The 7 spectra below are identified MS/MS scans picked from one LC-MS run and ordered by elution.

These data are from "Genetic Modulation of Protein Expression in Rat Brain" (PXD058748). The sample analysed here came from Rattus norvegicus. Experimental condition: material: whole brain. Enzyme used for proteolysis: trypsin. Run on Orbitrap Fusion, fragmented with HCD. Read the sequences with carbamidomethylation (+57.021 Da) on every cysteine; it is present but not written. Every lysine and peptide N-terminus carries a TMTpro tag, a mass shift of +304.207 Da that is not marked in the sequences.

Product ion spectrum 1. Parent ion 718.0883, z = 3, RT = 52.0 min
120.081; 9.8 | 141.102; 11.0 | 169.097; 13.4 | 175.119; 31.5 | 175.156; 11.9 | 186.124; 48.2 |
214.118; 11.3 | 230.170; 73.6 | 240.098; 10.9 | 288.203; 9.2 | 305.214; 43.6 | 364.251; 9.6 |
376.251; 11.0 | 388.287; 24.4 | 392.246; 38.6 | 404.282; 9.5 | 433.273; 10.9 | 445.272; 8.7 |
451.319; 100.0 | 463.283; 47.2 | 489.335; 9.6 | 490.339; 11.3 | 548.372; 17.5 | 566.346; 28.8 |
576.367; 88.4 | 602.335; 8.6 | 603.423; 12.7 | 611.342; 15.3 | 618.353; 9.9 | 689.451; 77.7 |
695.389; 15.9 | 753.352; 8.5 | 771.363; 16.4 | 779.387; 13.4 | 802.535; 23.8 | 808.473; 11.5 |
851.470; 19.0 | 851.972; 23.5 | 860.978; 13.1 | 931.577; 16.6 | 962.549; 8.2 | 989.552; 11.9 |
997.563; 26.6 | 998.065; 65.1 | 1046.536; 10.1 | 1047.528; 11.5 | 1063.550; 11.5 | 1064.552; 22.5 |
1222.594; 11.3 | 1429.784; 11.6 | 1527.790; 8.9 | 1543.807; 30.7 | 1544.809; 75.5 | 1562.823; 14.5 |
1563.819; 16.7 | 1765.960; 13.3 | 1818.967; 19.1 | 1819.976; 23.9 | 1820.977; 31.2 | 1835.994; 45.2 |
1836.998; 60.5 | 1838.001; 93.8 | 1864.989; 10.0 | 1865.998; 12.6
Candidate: SALIIEQRELEDK (0.99)
Explained peaks:
451.319 → y1
566.346 → y2
695.389 → y3
808.473 → y4
611.342 → y7++
392.246 → b1
463.283 → b2
576.367 → b3
689.451 → b4
802.535 → b5
931.577 → b6
851.470 → b12++
602.335 → y7-H2O++
445.272 → b2-H2O
364.251 → a1
548.372 → a3
305.214 → whole tag
851.972 → b12++ M+1

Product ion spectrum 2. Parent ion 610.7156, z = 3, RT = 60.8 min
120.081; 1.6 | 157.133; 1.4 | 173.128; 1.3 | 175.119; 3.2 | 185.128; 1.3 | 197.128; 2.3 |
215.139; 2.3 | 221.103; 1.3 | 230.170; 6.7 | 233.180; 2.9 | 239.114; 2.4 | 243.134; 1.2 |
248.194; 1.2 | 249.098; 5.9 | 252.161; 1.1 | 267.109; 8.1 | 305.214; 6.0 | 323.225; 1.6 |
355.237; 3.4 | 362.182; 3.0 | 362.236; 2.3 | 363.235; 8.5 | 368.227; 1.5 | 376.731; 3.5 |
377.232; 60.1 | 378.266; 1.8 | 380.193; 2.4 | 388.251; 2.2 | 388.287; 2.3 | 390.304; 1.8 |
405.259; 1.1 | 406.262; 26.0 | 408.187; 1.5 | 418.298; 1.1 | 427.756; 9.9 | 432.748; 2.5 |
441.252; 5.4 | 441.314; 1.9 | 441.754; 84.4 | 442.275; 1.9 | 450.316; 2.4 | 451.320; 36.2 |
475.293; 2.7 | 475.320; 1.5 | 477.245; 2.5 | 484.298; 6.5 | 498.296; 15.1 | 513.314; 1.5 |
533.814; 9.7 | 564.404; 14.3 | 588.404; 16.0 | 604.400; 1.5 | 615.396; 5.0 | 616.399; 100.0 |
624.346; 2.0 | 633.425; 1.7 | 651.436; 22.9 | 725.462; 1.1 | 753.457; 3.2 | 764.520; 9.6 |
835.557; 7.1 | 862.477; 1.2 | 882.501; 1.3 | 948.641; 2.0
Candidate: TPLHEIALSIK (0.99)
Explained peaks:
451.320 → y1
564.404 → y2
651.436 → y3
764.520 → y4
835.557 → y5
948.641 → y6
406.262 → b1
616.399 → b3
753.457 → b4
377.232 → b4++
882.501 → b5
441.754 → b5++
498.296 → b6++
533.814 → b7++
633.425 → y3-H2O
368.227 → b4-H2O++
432.748 → b5-H2O++
378.266 → a1
475.320 → a2
588.404 → a3
725.462 → a4
157.133 → IA-CO internal
185.128 → IA internal
215.139 → EI-CO internal
239.114 → HE-CO internal
243.134 → EI internal
249.098 → HE-H2O internal
267.109 → HE internal
362.182 → LHE-H2O internal
380.193 → LHE internal
477.245 → PLHE internal
305.214 → whole tag

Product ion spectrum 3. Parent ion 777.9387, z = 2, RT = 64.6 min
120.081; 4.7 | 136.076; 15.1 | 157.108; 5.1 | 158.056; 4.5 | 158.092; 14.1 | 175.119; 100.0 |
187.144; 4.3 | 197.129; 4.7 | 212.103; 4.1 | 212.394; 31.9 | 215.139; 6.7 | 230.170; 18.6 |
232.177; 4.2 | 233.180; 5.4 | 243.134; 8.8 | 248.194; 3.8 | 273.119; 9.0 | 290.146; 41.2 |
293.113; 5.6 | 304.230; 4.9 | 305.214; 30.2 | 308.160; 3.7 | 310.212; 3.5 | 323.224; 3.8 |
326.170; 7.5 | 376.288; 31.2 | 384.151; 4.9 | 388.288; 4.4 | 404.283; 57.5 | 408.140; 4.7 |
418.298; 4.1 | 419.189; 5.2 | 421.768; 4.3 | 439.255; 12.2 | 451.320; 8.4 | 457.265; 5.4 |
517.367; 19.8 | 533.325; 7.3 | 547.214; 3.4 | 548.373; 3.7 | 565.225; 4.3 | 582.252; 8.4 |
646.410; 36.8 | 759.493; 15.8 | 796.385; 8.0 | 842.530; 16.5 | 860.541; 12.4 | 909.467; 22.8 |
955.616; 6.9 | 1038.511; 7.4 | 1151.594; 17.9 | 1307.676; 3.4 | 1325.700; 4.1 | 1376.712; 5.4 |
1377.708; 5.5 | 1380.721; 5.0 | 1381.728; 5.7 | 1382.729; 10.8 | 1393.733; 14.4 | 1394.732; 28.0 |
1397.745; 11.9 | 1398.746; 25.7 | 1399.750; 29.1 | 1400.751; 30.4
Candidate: VIEITIYEDR (0.99)
Explained peaks:
175.119 → y1
290.146 → y2
419.189 → y3
582.252 → y4
796.385 → y6
909.467 → y7
1038.511 → y8
1151.594 → y9
404.283 → b1
517.367 → b2
646.410 → b3
759.493 → b4
860.541 → b5
157.108 → y1-H2O
158.092 → y1-NH3
273.119 → y2-NH3
565.225 → y4-NH3
842.530 → b5-H2O
955.616 → b6-H2O
376.288 → a1
187.144 → IT-CO internal
197.129 → IT-H2O internal
215.139 → IT internal
243.134 → IE internal
293.113 → YE internal
408.140 → YED internal
457.265 → IEIT internal
136.076 → Imm-Y
305.214 → whole tag

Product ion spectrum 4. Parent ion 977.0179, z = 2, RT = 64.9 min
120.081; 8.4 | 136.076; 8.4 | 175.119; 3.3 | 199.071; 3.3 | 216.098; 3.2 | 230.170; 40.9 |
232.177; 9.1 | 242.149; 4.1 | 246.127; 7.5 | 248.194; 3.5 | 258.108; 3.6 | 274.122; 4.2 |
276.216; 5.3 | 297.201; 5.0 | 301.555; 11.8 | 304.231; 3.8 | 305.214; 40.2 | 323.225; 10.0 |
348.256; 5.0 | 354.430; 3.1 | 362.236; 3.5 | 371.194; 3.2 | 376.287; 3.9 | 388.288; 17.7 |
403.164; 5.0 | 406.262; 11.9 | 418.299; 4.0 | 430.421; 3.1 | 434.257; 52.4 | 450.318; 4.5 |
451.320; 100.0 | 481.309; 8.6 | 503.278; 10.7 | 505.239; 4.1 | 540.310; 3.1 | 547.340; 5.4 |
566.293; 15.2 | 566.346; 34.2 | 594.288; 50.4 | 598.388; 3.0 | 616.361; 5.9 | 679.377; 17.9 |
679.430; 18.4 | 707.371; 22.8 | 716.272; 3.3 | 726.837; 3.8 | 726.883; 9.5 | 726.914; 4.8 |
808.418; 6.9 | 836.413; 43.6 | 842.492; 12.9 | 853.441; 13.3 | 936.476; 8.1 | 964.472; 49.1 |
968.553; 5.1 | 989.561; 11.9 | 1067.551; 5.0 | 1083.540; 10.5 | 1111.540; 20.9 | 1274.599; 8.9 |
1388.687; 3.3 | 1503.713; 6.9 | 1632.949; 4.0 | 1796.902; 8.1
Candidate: ECIEQFYLDK (0.99)
Explained peaks:
451.320 → y1
566.346 → y2
679.430 → y3
842.492 → y4
989.561 → y5
434.257 → b1
594.288 → b2
707.371 → b3
836.413 → b4
964.472 → b5
1111.540 → b6
1274.599 → b7
406.262 → a1
566.293 → a2
679.377 → a3
808.418 → a4
936.476 → a5
1083.540 → a6
246.127 → CI-CO internal
258.108 → EQ internal
274.122 → CI internal
371.194 → IEQ internal
403.164 → CIE internal
120.081 → Imm-F
136.076 → Imm-Y
305.214 → whole tag

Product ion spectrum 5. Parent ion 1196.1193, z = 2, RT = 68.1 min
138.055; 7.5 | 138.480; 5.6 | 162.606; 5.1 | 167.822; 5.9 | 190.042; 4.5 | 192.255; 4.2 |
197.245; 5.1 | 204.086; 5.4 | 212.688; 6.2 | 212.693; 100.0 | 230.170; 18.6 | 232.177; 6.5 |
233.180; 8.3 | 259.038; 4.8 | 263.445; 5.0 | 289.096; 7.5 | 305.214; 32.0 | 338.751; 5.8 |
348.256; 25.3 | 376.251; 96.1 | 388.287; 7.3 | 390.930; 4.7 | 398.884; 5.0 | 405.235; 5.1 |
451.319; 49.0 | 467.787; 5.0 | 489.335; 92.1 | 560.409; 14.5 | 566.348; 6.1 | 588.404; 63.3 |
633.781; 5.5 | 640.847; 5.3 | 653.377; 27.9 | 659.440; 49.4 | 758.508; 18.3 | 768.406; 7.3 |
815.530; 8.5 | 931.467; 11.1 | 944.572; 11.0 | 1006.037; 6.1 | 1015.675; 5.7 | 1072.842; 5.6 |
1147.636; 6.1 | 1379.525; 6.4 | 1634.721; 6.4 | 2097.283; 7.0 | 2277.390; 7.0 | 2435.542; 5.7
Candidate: ALVAVGEICQDYDSDK (0.99)
Explained peaks:
451.319 → y1
566.348 → y2
653.377 → y3
768.406 → y4
931.467 → y5
376.251 → b1
489.335 → b2
588.404 → b3
659.440 → b4
758.508 → b5
815.530 → b6
944.572 → b7
348.256 → a1
560.409 → a3
289.096 → CQ internal
305.214 → whole tag

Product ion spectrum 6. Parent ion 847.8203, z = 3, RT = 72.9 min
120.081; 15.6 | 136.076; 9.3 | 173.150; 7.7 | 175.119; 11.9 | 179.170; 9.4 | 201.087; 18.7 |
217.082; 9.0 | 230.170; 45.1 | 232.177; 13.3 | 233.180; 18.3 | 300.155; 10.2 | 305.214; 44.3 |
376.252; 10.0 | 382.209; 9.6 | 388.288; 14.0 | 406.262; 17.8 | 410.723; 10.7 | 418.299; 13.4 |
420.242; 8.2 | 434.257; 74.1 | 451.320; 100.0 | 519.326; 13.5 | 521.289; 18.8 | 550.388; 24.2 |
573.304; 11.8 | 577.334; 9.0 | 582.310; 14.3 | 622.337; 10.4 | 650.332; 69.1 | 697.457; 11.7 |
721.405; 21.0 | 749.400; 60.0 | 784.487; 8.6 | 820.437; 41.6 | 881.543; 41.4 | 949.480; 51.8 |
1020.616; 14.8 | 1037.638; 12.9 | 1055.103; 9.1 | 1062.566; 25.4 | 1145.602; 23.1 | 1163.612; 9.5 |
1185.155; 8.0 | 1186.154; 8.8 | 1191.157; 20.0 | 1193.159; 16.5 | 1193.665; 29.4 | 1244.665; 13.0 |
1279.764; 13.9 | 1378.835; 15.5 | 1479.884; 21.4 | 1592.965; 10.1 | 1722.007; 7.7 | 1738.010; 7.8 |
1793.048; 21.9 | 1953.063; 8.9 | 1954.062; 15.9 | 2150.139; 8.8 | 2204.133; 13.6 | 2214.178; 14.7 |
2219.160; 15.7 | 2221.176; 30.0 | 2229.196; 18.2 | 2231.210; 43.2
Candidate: ESEVAELTVLERPSFVK (0.99)
Explained peaks:
451.320 → y1
550.388 → y2
697.457 → y3
784.487 → y4
881.543 → y5
1037.638 → y6
519.326 → y6++
1279.764 → y8
1378.835 → y9
1479.884 → y10
1592.965 → y11
1722.007 → y12
1793.048 → y13
434.257 → b1
521.289 → b2
650.332 → b3
749.400 → b4
820.437 → b5
949.480 → b6
1062.566 → b7
1163.612 → b8
1020.616 → y6-NH3
1145.602 → b8-H2O
1244.665 → b9-H2O
406.262 → a1
622.337 → a3
721.405 → a4
201.087 → AE internal
217.082 → SE internal
300.155 → EVA internal
120.081 → Imm-F
305.214 → whole tag

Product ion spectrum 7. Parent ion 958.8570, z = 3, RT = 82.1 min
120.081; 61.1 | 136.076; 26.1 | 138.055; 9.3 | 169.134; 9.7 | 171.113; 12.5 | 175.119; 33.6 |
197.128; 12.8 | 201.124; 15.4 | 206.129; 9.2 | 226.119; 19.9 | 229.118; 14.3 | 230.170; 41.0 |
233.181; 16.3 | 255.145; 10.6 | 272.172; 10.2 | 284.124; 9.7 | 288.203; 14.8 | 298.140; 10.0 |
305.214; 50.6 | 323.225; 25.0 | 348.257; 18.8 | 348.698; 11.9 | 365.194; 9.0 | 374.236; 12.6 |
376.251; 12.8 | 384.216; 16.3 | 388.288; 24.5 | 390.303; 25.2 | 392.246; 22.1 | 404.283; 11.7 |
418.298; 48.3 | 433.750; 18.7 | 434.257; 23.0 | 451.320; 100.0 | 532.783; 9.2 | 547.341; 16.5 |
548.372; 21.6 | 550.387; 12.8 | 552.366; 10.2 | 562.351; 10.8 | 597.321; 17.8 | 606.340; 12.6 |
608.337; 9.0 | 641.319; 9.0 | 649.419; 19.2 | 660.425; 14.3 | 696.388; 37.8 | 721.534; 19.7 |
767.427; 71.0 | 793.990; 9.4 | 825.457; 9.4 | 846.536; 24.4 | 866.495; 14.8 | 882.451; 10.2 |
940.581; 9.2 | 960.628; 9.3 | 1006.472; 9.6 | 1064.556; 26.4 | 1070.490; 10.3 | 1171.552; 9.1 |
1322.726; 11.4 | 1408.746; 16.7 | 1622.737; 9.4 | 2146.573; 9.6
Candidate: EYVAVESLATVSPSLAQSELAHIR (0.90)
Explained peaks:
175.119 → y1
288.203 → y2
825.457 → y7
1408.746 → y13
434.257 → b1
597.321 → b2
696.388 → b3
767.427 → b4
866.495 → b5
1064.556 → b7-H2O
136.076 → Imm-Y
305.214 → whole tag